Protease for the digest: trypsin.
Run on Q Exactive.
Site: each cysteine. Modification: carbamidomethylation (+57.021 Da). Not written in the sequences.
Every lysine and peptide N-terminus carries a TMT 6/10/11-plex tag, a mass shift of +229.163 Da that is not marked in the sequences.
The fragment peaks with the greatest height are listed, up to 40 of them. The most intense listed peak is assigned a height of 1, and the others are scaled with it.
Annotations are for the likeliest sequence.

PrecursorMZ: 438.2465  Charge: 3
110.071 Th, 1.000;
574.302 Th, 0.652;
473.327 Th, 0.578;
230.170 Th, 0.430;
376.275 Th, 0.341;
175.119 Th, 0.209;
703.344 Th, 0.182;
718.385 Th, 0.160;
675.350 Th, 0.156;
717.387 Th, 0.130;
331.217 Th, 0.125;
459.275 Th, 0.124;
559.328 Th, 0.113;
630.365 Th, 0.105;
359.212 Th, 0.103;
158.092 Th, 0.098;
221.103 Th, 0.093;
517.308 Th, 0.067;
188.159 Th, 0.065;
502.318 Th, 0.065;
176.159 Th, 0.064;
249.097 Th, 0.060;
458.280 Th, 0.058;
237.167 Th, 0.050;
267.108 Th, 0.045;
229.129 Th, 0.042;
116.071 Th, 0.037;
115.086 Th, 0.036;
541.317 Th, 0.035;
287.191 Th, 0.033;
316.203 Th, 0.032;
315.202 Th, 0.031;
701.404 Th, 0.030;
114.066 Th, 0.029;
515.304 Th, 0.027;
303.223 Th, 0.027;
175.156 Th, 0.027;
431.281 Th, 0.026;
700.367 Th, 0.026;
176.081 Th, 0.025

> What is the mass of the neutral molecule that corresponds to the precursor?
The m/z less the proton mass (1.00728), all multiplied by 3, is 1311.718 Da.

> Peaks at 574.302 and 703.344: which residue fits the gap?
Spacing 129.042 -> glutamate (E), residue mass 129.043.

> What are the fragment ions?
y1 +K 376.275, y2 +P 473.327, y2++ 237.167, b1 +T 331.217, b2 +Q 459.275, b3 +D 574.302, b4 +E 703.344, a1 303.223, a2 431.281, a4 675.350, int(EH-H2O) 249.097, int(EH) 267.108, H immonium 110.071, whole tag 230.170

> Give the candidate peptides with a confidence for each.
TQDEHPK
Conf.: 99%

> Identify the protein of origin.
Set1/Ash2 histone methyltransferase complex subunit ASH2 (ASH2L, Q9UBL3), residues 182 to 188.

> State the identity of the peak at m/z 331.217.
The annotation at m/z 331.217 is b1, which stands for the first residue (T), charge 1+.

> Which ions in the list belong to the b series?
b1, b2, b3 and b4.